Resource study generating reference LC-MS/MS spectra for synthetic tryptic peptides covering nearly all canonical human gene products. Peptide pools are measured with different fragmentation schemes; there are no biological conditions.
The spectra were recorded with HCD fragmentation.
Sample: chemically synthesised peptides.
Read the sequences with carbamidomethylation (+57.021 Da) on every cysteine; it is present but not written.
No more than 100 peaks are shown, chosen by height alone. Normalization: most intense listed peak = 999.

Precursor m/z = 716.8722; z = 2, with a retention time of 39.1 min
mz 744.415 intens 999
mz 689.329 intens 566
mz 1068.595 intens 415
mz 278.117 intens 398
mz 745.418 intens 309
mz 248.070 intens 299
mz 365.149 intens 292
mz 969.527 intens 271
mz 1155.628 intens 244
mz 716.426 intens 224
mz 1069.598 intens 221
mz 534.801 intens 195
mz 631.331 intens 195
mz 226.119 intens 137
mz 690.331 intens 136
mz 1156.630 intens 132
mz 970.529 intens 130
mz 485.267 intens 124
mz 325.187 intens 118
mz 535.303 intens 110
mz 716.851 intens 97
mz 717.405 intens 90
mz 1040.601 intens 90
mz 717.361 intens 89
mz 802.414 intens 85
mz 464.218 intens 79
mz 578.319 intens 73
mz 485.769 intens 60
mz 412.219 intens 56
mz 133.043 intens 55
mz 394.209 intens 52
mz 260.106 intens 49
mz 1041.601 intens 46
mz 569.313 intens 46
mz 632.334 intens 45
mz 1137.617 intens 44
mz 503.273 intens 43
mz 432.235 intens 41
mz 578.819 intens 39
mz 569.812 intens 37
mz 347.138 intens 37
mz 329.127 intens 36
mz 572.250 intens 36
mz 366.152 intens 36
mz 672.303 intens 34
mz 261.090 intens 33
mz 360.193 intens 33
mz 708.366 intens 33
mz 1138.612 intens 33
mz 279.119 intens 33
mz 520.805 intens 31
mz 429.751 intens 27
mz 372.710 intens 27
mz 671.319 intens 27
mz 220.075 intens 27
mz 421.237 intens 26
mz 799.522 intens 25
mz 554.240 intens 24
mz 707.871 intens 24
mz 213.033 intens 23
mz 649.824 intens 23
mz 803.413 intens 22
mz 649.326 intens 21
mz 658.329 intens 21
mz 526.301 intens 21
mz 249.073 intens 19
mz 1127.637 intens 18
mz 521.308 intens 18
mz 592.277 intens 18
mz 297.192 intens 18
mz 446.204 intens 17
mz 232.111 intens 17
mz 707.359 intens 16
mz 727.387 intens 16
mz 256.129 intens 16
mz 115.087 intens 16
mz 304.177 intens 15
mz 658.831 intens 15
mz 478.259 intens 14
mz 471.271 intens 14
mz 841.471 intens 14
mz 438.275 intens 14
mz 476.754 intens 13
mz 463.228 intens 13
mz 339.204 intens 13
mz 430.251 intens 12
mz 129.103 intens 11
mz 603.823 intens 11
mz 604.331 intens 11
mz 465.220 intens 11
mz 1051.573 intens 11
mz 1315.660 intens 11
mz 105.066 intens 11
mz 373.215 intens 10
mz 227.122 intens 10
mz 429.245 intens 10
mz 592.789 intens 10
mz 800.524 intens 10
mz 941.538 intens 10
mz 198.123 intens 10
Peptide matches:
1. RFQAQLPQVSCV (confidence 0.99)
Modified residues: only the fixed ones | Calculated mass: 1431.7293 Da | Explained intensity: 87% | Bonds covered: 10 of 11 | Order not fixed by the main ion series: R1-F2
Fragment annotation: 133.043 (C(cam) immonium) | 198.123 (internal PQ-CO) | 220.075 (internal SC-CO) | 226.119 (internal PQ) | 227.122 (internal PQ 13C) | 248.070 (internal SC) | 249.073 (internal SC 13C) | 260.106 (y2-H2O) | 278.117 (y2) | 279.119 (y2 13C) | 304.177 (b2) | 325.187 (internal PQV) | 339.204 (internal QLP) | 347.138 (y3-H2O) | 365.149 (y3) | 366.152 (y3 13C) | 372.710 (b6++) | 373.215 (b6++ 13C) | 412.219 (internal PQVS) | 421.237 (b7++) | 432.235 (b3) | 438.275 (internal LPQV) | 446.204 (y4-H2O) | 464.218 (y4) | 465.220 (y4 13C) | 476.754 (b8-NH3++) | 485.267 (b8++) | 485.769 (b8++ 13C) | 503.273 (b4) | 534.801 (b9++) | 535.303 (b9++ 13C) | 569.313 (b10-H2O++) | 569.812 (b10-H2O++ 13C) | 572.250 (internal PQVSC) | 578.319 (b10++) | 578.819 (b10++ 13C) | 592.277 (y5) | 631.331 (b5) | 632.334 (b5 13C) | 649.326 (b11-H2O++) | 649.824 (b11-NH3++) | 658.329 (b11++) | 658.831 (b11++ 13C) | 671.319 (y6-H2O) | 672.303 (y6-NH3) | 689.329 (y6) | 690.331 (y6 13C) | 707.871 (prec-H2O++) | 708.366 (prec-NH3++) | 727.387 (b6-NH3) | 744.415 (b6) | 745.418 (b6 13C) | 802.414 (y7) | 803.413 (y7 13C) | 841.471 (b7) | 941.538 (a8) | 969.527 (b8) | 970.529 (b8 13C) | 1040.601 (a9) | 1041.601 (a9 13C) | 1051.573 (b9-NH3) | 1068.595 (b9) | 1069.598 (b9 13C) | 1127.637 (a10) | 1137.617 (b10-H2O) | 1138.612 (b10-H2O 13C) | 1155.628 (b10) | 1156.630 (b10 13C) | 1315.660 (b11)